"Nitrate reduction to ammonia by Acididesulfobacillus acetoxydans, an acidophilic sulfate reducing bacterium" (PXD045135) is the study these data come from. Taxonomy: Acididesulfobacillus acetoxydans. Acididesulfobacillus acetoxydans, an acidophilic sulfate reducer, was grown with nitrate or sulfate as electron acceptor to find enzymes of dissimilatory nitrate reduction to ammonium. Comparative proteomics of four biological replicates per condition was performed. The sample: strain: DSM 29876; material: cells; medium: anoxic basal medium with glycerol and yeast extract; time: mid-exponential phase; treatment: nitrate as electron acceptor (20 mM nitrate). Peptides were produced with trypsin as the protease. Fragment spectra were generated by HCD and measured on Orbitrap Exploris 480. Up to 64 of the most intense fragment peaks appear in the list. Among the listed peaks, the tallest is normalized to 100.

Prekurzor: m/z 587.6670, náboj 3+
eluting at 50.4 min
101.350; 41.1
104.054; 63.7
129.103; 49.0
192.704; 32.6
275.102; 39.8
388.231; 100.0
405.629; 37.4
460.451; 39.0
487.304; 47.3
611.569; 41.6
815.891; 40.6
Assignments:
388.23  y3
487.30  y4
Putative IDs:
- KVTRVGGNHPVEVNVR (prob. 0.60)
- another sequence or form (prob. 0.40)